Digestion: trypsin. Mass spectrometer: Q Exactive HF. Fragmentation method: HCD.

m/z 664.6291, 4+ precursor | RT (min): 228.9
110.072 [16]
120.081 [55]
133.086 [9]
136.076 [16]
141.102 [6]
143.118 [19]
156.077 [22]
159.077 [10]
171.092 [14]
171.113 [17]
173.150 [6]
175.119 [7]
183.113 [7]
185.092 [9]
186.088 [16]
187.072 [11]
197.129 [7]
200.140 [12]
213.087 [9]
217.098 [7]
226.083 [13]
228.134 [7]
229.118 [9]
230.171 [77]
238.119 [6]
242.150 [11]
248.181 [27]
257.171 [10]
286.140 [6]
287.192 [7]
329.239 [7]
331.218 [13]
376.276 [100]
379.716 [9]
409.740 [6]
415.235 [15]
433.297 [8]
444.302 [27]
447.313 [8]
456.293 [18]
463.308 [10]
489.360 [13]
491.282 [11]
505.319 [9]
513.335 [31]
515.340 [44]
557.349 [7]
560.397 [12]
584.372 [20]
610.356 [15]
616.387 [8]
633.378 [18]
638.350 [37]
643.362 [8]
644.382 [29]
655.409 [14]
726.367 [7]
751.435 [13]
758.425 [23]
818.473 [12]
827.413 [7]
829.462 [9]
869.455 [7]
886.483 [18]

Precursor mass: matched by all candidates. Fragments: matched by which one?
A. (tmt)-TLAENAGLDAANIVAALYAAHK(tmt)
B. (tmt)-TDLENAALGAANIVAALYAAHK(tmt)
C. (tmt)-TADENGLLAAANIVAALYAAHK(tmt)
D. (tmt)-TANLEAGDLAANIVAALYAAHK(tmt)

A
The matched b and y ions number 14 for A, 8 for B, 8 for C and 11 for D.

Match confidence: almost certain
What each peak is: y1 (376.276), intact tag (230.171), b3 (515.340), y2 (513.335), b4 (644.382), b2 (444.302), b5 (758.425), y3 (584.372), b7 (886.483), immonium H (110.072), immonium Y (136.076), y4 (655.409), b1 (331.218), y5 (818.473), int. AGL (242.150), y2^2 (257.171), b6 (829.462), a4 (616.387), b7-NH3 (869.455), y5^2 (409.740), int. GLD (286.140)